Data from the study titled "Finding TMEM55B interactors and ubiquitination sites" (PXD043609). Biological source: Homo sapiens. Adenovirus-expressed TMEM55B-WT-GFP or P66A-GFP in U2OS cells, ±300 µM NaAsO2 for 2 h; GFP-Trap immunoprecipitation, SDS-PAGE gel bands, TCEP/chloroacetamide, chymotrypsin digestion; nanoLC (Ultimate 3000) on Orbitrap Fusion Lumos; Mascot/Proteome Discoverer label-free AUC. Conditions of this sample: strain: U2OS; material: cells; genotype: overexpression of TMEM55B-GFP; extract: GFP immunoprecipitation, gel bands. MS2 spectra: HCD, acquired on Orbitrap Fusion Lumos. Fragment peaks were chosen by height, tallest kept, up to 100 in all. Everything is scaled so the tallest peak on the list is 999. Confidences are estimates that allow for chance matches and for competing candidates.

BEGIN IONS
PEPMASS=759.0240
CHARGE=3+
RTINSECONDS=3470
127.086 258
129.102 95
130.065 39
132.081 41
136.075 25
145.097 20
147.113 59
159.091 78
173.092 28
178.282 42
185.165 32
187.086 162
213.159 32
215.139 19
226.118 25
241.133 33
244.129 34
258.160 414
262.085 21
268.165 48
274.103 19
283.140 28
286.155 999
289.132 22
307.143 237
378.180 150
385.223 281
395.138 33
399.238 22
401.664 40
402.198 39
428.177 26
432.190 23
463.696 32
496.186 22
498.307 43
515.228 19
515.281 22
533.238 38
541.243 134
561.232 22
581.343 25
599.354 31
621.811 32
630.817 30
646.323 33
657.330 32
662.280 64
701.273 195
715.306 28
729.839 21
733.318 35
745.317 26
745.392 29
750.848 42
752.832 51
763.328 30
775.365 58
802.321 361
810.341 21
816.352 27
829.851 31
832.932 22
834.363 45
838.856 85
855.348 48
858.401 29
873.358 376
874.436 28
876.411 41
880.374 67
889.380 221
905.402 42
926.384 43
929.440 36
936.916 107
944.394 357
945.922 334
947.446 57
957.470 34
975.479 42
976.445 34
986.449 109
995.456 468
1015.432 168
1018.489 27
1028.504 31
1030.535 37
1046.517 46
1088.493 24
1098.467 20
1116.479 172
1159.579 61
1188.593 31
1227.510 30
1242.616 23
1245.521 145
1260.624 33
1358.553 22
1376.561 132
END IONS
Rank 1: VWVLTGDKMETAAATC[Carbamidomethyl]YAC[Carbamidomethyl]K
Probability: 99%
Source protein: Phospholipid-transporting ATPase IH (ATP11A, P98196)
Species: Homo sapiens
Observed mass: 2274.050 Da
Order not fixed by the main ion series: none
Assignments:
147.113 → y1
307.143 → y2
378.180 → y3
541.243 → y4
701.273 → y5
802.321 → y6
401.664 → y6^2
873.358 → y7
944.394 → y8
1015.432 → y9
1116.479 → y10
1245.521 → y11
1376.561 → y12
752.832 → y13^2
810.341 → y14^2
838.856 → y15^2
889.380 → y16^2
945.922 → y17^2
995.456 → y18^2
1088.493 → y19^2
286.155 → b2
385.223 → b3
498.307 → b4
599.354 → b5
1030.535 → b9
1159.579 → b10
1260.624 → b11
630.817 → b11^2
129.102 → y1-H2O
289.132 → y2-H2O
855.348 → y7-H2O
428.177 → y7-H2O^2
926.384 → y8-H2O
463.696 → y8-H2O^2
1098.467 → y10-H2O
1227.510 → y11-H2O
1358.553 → y12-H2O
829.851 → y15-H2O^2
880.374 → y16-H2O^2
936.916 → y17-H2O^2
986.449 → y18-H2O^2
581.343 → b5-H2O
1242.616 → b11-H2O
621.811 → b11-H2O^2
657.330 → b12-H2O^2
976.445 → b18-NH3^2
258.160 → a2
145.097 → internal TA-CO
173.092 → internal TA
185.165 → internal VL-CO
213.159 → internal VL
215.139 → internal LT
244.129 → internal DK
262.085 → internal TC[Carbamidomethyl]
274.103 → internal TGD
395.138 → internal C[Carbamidomethyl]YA
399.238 → internal WVL
402.198 → internal TGDK
432.190 → internal GDKM
496.186 → internal ATC[Carbamidomethyl]Y
136.075 → imm. Y
159.091 → imm. W